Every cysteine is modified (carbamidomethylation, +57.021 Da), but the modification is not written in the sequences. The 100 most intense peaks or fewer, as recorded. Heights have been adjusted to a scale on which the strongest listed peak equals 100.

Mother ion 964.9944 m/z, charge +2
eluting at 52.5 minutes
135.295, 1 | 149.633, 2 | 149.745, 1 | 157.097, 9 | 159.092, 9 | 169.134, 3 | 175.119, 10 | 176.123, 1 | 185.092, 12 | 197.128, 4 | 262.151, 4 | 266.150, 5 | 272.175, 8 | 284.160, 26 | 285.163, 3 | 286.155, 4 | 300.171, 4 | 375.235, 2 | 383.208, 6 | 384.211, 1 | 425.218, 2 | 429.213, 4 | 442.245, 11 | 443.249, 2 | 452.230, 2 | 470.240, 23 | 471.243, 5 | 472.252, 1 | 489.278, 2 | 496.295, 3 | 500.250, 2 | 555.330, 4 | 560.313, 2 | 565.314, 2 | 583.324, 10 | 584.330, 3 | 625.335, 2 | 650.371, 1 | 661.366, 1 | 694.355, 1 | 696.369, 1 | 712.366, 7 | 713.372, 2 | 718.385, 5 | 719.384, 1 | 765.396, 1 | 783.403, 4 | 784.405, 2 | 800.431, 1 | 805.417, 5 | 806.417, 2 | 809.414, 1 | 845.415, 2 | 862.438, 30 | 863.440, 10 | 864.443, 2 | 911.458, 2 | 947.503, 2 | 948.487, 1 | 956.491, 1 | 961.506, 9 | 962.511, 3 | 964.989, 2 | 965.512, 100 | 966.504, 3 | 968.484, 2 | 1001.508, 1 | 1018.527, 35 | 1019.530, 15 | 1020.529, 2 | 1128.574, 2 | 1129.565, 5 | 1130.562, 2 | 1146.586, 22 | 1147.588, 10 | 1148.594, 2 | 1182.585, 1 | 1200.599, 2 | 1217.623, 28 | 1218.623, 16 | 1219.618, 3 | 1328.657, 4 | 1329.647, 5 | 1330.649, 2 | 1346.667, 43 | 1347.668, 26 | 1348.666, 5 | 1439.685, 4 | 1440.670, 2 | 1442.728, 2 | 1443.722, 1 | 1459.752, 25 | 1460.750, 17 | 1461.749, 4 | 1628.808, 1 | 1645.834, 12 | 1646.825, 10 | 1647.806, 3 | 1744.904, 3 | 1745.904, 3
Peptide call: SPVWIEAQGVGSGTANLSR, probability 99%
Modified residues: none | Molecular formula: C83H133N25O28 | Monoisotopic mass: 1927.9752 Da | Error: -0.5 ppm | Share of listed intensity explained: 82% | Bond coverage: 17 of 18 | Precursor neutral mass: 1927.974 Da
Marked peaks:
mz,ion
157.097,a2
159.092,imm W
169.134,internal PV-CO
175.119,y1
176.123,y1 iso1
185.092,b2
197.128,internal PV
262.151,y2
266.150,b3-H2O
272.175,internal WI-CO
284.160,b3
285.163,b3 iso1
286.155,internal VW
300.171,internal WI
375.235,y3
383.208,internal PVW
384.211,internal PVW iso1
429.213,internal WIE
442.245,a4
443.249,a4 iso1
452.230,b4-H2O
470.240,b4
471.243,b4 iso1
489.278,y4
496.295,internal PVWI
500.250,internal WIEA
555.330,a5
560.313,y5
565.314,b5-H2O
583.324,b5
584.330,b5 iso1
625.335,internal PVWIE
661.366,y6
694.355,b6-H2O
696.369,internal PVWIEA
712.366,b6
713.372,b6 iso1
718.385,y7
719.384,y7 iso1
765.396,b7-H2O
783.403,b7
784.405,b7 iso1
805.417,y8
806.417,y8 iso1
845.415,y9-NH3
862.438,y9
863.440,y9 iso1
864.443,y9 iso2
911.458,b8
956.491,parent-NH3^2+
961.506,y10
962.511,y10 iso1
964.989,parent^2+
968.484,b9
1001.508,y11-NH3
1018.527,y11
1019.530,y11 iso1
1020.529,y11 iso2
1128.574,y12-H2O
1129.565,y12-NH3
1130.562,y12-NH3 iso1
1146.586,y12
1147.588,y12 iso1
1148.594,y12 iso2
1200.599,y13-NH3
1217.623,y13
1218.623,y13 iso1
1219.618,y13 iso2
1328.657,y14-H2O
1329.647,y14-NH3
1330.649,y14-NH3 iso1
1346.667,y14
1347.668,y14 iso1
1348.666,y14 iso2
1442.728,y15-NH3
1443.722,y15-NH3 iso1
1459.752,y15
1460.750,y15 iso1
1461.749,y15 iso2
1628.808,y16-NH3
1645.834,y16
1646.825,y16 iso1
1744.904,y17
1745.904,y17 iso1

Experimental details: Sample details: organism: Metallosphaera javensis; material: whole cells; treatment: none (host monoculture). The proteins had been digested by trypsin. Acquisition details: instrument Orbitrap Exploris 480, fragmentation HCD.